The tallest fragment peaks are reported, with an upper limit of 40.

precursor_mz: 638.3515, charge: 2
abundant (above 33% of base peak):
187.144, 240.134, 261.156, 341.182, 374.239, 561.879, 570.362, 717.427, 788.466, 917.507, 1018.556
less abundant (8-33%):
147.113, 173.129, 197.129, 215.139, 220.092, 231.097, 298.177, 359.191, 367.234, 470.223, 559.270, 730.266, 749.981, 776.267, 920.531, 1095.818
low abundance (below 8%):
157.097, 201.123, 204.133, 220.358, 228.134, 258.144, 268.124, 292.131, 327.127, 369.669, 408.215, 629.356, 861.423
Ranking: {"(carb)-TLTEAFPVLGGK": "99%"}
Mods: carbamylation on the N-terminus
Molecular formula: C58H94N14O18
Share of listed intensity explained: 78%
Bonds covered: 9 of 11
Protein match: Tripeptidyl-peptidase 2 (TPP2, P29144)
Taxon: Homo sapiens
Neutral mass: 1274.688 Da
Fragment annotation:
* 147.113 = y_1
* 187.144 = int(LT-28)
* 197.129 = int(PV)
* 204.133 = y_2
* 215.139 = int(LT)
* 228.134 = int(LGG)
* 231.097 = int(TE)
* 240.134 = b_2-18
* 258.144 = b_2
* 261.156 = y_3
* 341.182 = b_3-18
* 359.191 = b_3
* 367.234 = int(PVLG)
* 374.239 = y_4
* 470.223 = b_4-18
* 559.270 = b_5
* 570.362 = y_6
* 717.427 = y_7
* 788.466 = y_8
* 917.507 = y_9
* 1018.556 = y_10

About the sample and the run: The sample was taken from Homo sapiens. Sample conditions: strain: NB4; material: cells; medium: RPMI-1640; method: label-free nanoLC-MS/MS, Q Exactive, Top10 HCD. Acquired with HCD fragmentation.